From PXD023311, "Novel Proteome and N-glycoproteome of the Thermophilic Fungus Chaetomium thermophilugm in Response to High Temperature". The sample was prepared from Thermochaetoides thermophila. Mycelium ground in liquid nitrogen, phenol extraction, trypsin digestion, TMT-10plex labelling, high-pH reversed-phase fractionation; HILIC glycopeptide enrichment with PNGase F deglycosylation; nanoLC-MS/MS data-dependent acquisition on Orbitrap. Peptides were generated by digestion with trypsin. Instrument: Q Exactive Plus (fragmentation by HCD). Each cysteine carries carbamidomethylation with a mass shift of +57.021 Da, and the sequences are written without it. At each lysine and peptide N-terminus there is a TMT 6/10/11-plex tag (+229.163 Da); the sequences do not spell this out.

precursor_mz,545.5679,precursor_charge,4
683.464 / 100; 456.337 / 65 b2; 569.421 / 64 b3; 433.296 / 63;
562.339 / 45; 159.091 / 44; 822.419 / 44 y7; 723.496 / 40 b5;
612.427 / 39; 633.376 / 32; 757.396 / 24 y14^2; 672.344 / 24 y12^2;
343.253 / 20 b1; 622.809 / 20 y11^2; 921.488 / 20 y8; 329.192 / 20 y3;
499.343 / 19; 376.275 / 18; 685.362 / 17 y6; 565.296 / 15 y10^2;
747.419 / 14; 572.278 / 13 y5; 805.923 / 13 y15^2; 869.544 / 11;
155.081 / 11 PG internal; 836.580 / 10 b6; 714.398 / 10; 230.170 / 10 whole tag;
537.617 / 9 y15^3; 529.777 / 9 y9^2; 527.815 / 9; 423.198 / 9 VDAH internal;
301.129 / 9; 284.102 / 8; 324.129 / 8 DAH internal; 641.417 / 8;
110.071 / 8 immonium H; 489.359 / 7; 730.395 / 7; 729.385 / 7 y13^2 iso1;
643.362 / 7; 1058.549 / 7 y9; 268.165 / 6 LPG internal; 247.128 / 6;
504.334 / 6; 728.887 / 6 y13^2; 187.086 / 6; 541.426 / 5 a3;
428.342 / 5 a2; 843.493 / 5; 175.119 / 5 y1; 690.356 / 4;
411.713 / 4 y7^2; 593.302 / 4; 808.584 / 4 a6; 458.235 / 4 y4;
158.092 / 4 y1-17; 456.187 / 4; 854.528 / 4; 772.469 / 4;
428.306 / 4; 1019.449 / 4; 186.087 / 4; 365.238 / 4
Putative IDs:
- LLLPGLVDAHVHLNEPGR (prob. 0.99)
Chemical formula: C96[13C]4H164N27[15N]O26; Theoretical neutral mass: 2178.2476 Da; Mass error: -2.3 ppm; Bonds covered: 16 of 17; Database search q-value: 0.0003; Protein match: Allantoinase-like protein (CTHT_0016720, G0S2C2); Species: Chaetomium thermophilum; Observed mass: 2178.242 Da; Stretches of unproven order: P16-G17